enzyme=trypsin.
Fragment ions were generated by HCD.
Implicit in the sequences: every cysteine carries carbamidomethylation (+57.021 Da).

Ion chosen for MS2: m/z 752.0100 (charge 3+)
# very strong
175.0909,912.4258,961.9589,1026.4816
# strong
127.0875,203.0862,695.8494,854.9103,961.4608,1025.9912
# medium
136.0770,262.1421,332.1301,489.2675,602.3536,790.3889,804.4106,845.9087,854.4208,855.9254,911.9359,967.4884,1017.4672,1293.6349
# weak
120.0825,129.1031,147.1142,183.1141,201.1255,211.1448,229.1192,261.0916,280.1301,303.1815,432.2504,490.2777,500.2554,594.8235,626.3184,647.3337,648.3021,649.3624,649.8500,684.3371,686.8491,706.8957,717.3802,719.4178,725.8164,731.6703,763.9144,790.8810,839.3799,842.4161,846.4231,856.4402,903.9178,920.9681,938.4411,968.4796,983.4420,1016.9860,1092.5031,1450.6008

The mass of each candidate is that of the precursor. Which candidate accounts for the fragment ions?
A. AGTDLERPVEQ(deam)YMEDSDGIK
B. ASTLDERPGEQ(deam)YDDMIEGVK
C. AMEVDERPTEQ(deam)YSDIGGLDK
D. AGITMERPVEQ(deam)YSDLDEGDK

Choose C, AMEVDERPTEQ(deam)YSDIGGLDK. Series b and y, matched ions: 2 for A, 2 for B, 16 for C and 4 for D.

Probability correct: 90%
Peak identities: [(129.10, "y1-H2O"), (136.08, "immonium Y"), (147.11, "y1"), (175.09, "a2"), (201.13, "int(EV-CO)"), (203.09, "b2"), (229.12, "int(EV)"), (261.09, "int(ME)"), (262.14, "y2"), (332.13, "b3"), (432.25, "y4"), (489.27, "y5"), (602.35, "y6"), (717.38, "y7"), (725.82, "b12 2+"), (790.39, "y14 2+"), (804.41, "y8"), (845.91, "y15-H2O 2+"), (854.91, "y15 2+"), (903.92, "y16-NH3 2+"), (912.43, "y16 2+"), (961.96, "y17 2+"), (967.49, "y9"), (1017.47, "y18-H2O 2+"), (1026.48, "y18 2+")]